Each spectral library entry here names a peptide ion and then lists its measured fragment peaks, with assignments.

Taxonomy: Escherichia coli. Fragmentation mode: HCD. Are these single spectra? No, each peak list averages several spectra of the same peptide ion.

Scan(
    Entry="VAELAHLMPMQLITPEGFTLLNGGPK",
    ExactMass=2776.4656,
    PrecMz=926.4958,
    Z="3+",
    peakList=[(101.071,12,"immonium Q"),(120.081,10,"immonium F"),(129.102,7,"y1-H2O"),(136.076,13),(147.113,11,"y1"),(159.092,16),(171.113,11,"b2"),(175.119,8),(183.149,9),(199.108,16,"internal TP"),(200.103,10),(211.144,8),(227.103,18,"internal PE"),(246.127,11),(248.161,9),(264.134,7),(284.124,9,"internal PEG"),(292.129,9),(299.172,14),(300.155,8,"b3"),(301.187,7,"y3"),(302.562,11),(310.212,9),(357.159,40,"internal PMQ"),(358.208,15,"y4"),(398.239,12,"internal LLNG"),(470.242,9,"internal PMQL"),(472.251,20,"y5"),(482.261,9),(539.283,10),(585.336,16,"y6"),(602.331,11),(611.309,13,"b11^2+"),(615.330,37,"y12^2+"),(621.334,16,"b6"),(665.849,10,"y13^2+"),(667.851,10,"b12^2+"),(698.421,12,"y7"),(699.370,16),(734.418,34,"b7"),(799.464,17,"y8"),(812.458,7),(813.463,9),(814.400,12),(865.459,90,"b8"),(905.537,7),(929.436,8),(946.532,9,"y9"),(1003.557,30,"y10"),(1013.994,9),(1014.497,14),(1093.552,16,"b10"),(1132.600,16,"y11"),(1141.611,8),(1212.632,8,"y12-NH3"),(1221.610,45,"b11"),(1229.651,100,"y12"),(1293.670,8),(1294.678,9),(1330.700,38,"y13"),(1334.694,24,"b12"),(1444.787,8),(1447.780,9,"b13"),(1455.836,7)]
)
Chance of being right: 0.99